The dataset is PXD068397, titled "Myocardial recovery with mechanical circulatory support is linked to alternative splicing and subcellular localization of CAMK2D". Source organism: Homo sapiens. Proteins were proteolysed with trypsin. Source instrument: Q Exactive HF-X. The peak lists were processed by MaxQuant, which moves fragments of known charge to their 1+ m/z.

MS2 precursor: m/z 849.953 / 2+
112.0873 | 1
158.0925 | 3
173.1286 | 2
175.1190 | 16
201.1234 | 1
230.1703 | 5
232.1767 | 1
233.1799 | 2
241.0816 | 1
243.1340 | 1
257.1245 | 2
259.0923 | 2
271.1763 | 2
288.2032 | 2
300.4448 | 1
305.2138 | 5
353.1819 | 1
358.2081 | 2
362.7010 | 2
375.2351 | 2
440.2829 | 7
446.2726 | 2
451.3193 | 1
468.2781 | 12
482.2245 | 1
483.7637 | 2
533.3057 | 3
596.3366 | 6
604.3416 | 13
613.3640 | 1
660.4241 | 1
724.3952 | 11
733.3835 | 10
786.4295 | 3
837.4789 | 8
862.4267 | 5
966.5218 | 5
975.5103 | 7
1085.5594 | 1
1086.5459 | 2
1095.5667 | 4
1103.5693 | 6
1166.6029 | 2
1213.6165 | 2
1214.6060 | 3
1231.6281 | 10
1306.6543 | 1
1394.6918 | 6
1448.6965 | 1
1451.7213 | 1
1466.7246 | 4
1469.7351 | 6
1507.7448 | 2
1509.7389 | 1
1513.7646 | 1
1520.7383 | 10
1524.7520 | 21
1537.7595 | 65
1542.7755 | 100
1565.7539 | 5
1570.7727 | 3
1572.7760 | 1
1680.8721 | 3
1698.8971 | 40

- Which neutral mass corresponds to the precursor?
  1697.891 Da, obtained as 2 × (m/z − 1.00728).

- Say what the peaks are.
  175.1190  y1
288.2032  y2
375.2351  y3
446.2726  y4
533.3057  y5
604.3416  y6
733.3835  y7
862.4267  y8
975.5103  y9
1103.5693  y10
1231.6281  y11
468.2781  b1
596.3366  b2
724.3952  b3
837.4789  b4
966.5218  b5
1095.5667  b6
1166.6029  b7
158.0925  y1-NH3
271.1763  y2-NH3
358.2081  y3-NH3
1085.5594  y10-H2O
1086.5459  y10-NH3
1213.6165  y11-H2O
1214.6060  y11-NH3
1306.6543  b9-H2O
440.2829  a1
1698.8971  parent
112.0873  immonium R-NH3
305.2138  tag ion

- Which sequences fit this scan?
  [TMTpro]-YQQLEEASASLR
Estimated probability: 99%

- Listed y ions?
  y1, y2, y3, y4, y5, y6, y7, y8, y9, y10 and y11.

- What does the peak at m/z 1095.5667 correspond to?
  The signal at m/z 1095.5667 corresponds to b6, namely the first 6 residues (YQQLEE), charge 1+.

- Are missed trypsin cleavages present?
  No missed cleavages.

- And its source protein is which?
  Myocardial zonula adherens protein (MYZAP, P0CAP1), residues 339 to 350.